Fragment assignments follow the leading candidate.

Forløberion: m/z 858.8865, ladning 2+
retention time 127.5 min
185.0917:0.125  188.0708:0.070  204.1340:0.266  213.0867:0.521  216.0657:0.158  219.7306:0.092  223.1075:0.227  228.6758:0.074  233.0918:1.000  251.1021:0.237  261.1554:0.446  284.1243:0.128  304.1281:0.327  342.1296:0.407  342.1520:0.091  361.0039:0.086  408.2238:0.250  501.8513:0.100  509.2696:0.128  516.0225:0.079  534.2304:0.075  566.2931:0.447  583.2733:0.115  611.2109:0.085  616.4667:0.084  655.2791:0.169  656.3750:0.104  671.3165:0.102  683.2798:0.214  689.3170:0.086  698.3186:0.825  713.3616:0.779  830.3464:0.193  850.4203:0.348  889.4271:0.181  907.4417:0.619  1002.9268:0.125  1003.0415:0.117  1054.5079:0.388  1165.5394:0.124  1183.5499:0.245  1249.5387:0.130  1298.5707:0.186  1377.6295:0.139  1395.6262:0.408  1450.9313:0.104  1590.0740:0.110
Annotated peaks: 204.1340 is y2+ | 261.1554 is y3+ | 408.2238 is y4+ | 509.2696 is y5+ | 566.2931 is y6+ | 713.3616 is y7+ | 850.4203 is y8+ | 907.4417 is y9+ | 1054.5079 is y10+ | 1183.5499 is y11+ | 1298.5707 is y12+ | 1395.6262 is y13+ | 698.3186 is y13++ | 251.1021 is b2+ | 655.2791 is b12++ | 889.4271 is y9-H2O+ | 1165.5394 is y11-H2O+ | 583.2733 is y11-H2O++ | 1377.6295 is y13-H2O+ | 689.3170 is y13-H2O++ | 233.0918 is b2-H2O+ | 304.1281 is b3-H2O+ | 223.1075 is a2+ | 185.0917 is int. PD-CO | 213.0867 is int. PD | 284.1243 is int. APD | 342.1296 is int. PDE | 683.2798 is int. PDEFGH
Candidates, best first:
1) YSAPDEFGHFGTFGGK [almost certain]
PTMs: none
Theoretical neutral mass: 1715.7580 Da
Backbone bonds with an ion: 13 of 15
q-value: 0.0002
Source protein: Tryptophan synthase beta chain (trpB-1, Q8KF11)
Residues: 7-22
Order not fixed by the main ion series: Y1-S2, G15-K16

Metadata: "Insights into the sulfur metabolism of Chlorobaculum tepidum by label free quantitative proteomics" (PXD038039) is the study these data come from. In terms of species, the sample is from Chlorobaculum tepidum TLS. Sample details: material: whole cell lysate; time: 40 hours post incubation. Digestion enzyme: trypsin. The fragmentation method was HCD.